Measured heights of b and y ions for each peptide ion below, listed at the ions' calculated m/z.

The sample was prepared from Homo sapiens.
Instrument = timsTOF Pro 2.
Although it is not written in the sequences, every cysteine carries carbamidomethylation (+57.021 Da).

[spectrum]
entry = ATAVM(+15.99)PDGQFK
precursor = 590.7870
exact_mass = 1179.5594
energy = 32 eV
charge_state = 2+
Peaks
294.181 : 45 "y2"
479.261 : 28 "y4"
594.288 : 28 "y5"
691.341 : 100 "y6"
838.376 : 60 "y7"
887.393 : 33 "b9"
937.445 : 25 "y8"
1008.482 : 61 "y9"
1034.461 : 3 "b10"

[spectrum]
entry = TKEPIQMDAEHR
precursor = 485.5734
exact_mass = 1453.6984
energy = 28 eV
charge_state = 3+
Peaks
359.193 : 32 "b3"
456.245 : 62 "b4"
512.258 : 100 "y4"
569.329 : 40 "b5"
627.284 : 52 "y5"
758.325 : 48 "y6"
886.384 : 67 "y7"
943.455 : 18 "b8"
999.468 : 18 "y8"
1096.520 : 8 "y9"

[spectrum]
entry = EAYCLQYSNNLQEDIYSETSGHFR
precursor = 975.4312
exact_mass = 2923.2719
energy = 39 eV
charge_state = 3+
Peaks
459.246 : 54 "y3"
516.268 : 68 "y4"
524.181 : 48 "b4"
542.246 : 71 "y9++"
603.300 : 34 "y5"
637.265 : 54 "b5"
656.302 : 79 "y11++"
704.347 : 31 "y6"
765.324 : 51 "b6"
898.416 : 33 "y15++"
920.422 : 23 "y8"
928.387 : 49 "b7"
955.437 : 88 "y16++"
998.953 : 100 "y17++"
1015.419 : 51 "b8"
1080.485 : 43 "y18++"
1083.485 : 38 "y9"
1144.514 : 42 "y19++"
1201.056 : 48 "y20++"
1281.072 : 64 "y21++"
1311.596 : 67 "y11"
1568.698 : 24 "y13"

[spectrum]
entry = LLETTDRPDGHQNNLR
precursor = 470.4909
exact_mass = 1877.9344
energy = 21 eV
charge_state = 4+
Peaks
402.246 : 28 "y3"
415.224 : 39 "b7++"
419.718 : 53 "y7++"
516.289 : 62 "y4"
525.757 : 100 "y9++"
603.808 : 46 "y10++"
644.347 : 9 "y5"
762.369 : 59 "y13++"
826.890 : 15 "y14++"

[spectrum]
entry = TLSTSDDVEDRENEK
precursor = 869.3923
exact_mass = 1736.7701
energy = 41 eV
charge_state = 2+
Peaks
276.155 : 80 "y2"
302.171 : 33 "b3"
390.198 : 25 "y3"
519.241 : 6 "y4"
605.278 : 71 "b6"
675.342 : 72 "y5"
720.305 : 91 "b7"
790.369 : 59 "y6"
819.373 : 100 "b8"
919.412 : 41 "y7"
1018.480 : 67 "y8"
1063.443 : 19 "b10"
1133.507 : 25 "y9"
1219.544 : 48 "b11"
1248.534 : 51 "y10"
1335.566 : 69 "y11"
1348.586 : 40 "b12"
1436.614 : 29 "y12"
1523.646 : 48 "y13"

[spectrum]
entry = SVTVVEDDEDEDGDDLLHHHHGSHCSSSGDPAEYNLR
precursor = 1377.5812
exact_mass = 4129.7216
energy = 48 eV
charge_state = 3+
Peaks
486.292 : 41 "b5"
565.309 : 100 "y4"
730.362 : 22 "b7"
862.442 : 68 "y7"
937.398 : 85 "y17++"
974.431 : 32 "b9"
1199.528 : 8 "y21++"
1218.501 : 48 "b11"
1333.528 : 64 "b12"
1399.608 : 17 "y25++"

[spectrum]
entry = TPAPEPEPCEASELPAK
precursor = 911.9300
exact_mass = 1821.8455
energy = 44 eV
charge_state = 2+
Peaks
315.203 : 95 "y3"
428.287 : 65 "y4"
496.240 : 100 "b5"
644.361 : 87 "y6"
715.398 : 25 "y7"
722.336 : 96 "b7"
844.441 : 41 "y8"
1101.525 : 22 "y10"
1327.620 : 59 "y12"

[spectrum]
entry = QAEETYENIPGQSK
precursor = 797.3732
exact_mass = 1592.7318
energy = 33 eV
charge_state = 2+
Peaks
329.146 : 79 "b3"
419.225 : 71 "y4"
458.188 : 89 "b4"
516.278 : 100 "y5"
559.236 : 64 "b5"
629.362 : 50 "y6"
743.405 : 47 "y7"
851.342 : 54 "b7"
872.447 : 42 "y8"
965.385 : 34 "b8"
1035.510 : 17 "y9"
1078.469 : 99 "b9"
1136.558 : 45 "y10"
1265.601 : 43 "y11"
1394.643 : 48 "y12"

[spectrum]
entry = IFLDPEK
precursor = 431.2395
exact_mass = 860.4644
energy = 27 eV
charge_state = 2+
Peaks
276.155 : 67 "y2"
373.208 : 88 "y3"
488.235 : 48 "y4"
489.271 : 30 "b4"
601.319 : 22 "y5"
748.388 : 100 "y6"

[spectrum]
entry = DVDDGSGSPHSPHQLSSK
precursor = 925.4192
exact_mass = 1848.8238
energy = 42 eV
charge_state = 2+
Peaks
699.378 : 46 "y6"
733.263 : 52 "b8"
796.431 : 43 "y7"
1020.522 : 30 "y9"
1054.407 : 71 "b11"
1117.575 : 100 "y10"
1204.607 : 68 "y11"

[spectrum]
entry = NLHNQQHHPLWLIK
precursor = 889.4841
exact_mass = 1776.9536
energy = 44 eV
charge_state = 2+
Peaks
365.193 : 40 "b3"
373.281 : 100 "y3"
479.236 : 33 "b4"
607.295 : 61 "b5"
769.497 : 39 "y6"
872.412 : 26 "b7"
906.556 : 38 "y7"
1009.471 : 23 "b8"
1550.834 : 7 "y12"